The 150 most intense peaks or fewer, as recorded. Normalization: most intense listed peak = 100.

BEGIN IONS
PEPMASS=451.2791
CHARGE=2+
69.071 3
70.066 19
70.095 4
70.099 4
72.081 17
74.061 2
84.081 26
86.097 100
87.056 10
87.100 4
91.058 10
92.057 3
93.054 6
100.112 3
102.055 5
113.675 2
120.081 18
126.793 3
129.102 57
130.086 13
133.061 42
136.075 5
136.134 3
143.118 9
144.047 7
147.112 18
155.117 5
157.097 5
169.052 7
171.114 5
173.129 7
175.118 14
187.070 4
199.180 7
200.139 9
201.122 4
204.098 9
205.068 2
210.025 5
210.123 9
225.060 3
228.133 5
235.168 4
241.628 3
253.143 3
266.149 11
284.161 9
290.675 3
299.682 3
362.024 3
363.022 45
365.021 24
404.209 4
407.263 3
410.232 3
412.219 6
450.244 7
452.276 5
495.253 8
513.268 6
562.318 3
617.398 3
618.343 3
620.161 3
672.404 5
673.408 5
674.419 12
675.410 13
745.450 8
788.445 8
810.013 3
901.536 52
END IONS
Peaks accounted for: none
Call: not identified
Observed mass: 900.544 Da

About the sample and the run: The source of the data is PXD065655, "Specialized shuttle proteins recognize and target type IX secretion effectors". The specimen is from Flavobacterium johnsoniae. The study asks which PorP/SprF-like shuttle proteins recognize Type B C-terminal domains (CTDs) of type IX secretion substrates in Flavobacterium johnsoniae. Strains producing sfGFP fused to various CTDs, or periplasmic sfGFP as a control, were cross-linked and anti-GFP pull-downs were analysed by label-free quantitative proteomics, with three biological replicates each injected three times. The sample: strain: CJ1827 (streptomycin-resistant derivative of ATCC 17061); material: cell lysate; medium: Casitone Yeast Extract (CYE); extract: anti-GFP co-immunoprecipitation after DSSO cross-linking. Enzyme used for proteolysis: trypsin. For these measurements the instrument was Q Exactive Plus. These are deconvoluted peaks, so an ion of higher charge, the precursor included, can appear at its 1+ m/z.